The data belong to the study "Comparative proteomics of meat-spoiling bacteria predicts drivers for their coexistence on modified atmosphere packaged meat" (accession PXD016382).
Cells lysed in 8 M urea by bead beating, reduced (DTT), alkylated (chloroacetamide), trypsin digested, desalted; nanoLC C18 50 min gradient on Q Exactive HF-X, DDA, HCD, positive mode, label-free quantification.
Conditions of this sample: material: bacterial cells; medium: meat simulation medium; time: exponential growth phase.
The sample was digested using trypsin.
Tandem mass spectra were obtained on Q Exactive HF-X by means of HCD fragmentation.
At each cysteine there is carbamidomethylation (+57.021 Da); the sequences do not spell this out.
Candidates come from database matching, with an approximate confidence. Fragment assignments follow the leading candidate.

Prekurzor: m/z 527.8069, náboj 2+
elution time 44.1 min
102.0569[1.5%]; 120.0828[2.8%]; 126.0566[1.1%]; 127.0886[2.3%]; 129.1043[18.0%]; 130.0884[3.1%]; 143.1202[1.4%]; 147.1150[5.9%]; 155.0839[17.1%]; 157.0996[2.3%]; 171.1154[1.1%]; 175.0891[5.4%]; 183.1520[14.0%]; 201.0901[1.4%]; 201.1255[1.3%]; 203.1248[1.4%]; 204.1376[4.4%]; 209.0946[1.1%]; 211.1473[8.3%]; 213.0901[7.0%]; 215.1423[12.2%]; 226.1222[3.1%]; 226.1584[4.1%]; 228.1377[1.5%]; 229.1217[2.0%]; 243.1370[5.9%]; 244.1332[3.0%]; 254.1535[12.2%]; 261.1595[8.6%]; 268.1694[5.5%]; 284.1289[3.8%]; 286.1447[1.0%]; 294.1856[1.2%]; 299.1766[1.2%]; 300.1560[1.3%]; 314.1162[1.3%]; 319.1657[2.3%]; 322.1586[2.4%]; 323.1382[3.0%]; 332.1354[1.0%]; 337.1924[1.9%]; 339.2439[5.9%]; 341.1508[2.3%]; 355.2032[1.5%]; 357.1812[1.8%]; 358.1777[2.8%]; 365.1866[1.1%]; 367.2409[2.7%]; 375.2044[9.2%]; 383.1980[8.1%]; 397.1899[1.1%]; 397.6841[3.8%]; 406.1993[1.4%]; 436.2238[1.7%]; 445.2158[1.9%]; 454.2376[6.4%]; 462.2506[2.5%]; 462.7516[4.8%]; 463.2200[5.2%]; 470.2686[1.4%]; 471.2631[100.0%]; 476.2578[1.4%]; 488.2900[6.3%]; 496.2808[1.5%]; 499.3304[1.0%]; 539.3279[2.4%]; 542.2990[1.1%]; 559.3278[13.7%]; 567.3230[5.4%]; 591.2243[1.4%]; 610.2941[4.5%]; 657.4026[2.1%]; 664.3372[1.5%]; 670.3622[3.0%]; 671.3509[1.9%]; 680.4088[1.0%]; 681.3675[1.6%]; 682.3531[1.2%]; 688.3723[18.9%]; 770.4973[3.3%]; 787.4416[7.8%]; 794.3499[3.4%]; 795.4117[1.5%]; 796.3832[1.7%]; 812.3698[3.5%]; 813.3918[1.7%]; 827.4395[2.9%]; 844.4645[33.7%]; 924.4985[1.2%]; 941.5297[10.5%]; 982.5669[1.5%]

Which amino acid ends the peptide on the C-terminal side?
Lysine, i.e. K.

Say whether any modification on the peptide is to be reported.
No, none.

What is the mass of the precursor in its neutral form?
(m/z − 1.00728) × 2 = 1053.599 Da.

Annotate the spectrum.
y4-NH3 = 471.2631, y1-H2O = 129.1043, y5 = 559.3278, y3 = 375.2044, y2 = 261.1595, y4 = 488.2900, y1 = 147.1150, y1-NH3 = 130.0884, y2-NH3 = 244.1332, y3-NH3 = 358.1777, a1 = 102.0569, int ALN = 299.1766, b2-H2O = 209.0946, y5-NH3 = 542.2990

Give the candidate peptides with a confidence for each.
EPRLALNNK, probability 0.90

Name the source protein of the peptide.
Arsenical pump membrane protein (arsF, A0A1D2KQ43, Brochothrix thermosphacta), residues 215 to 223.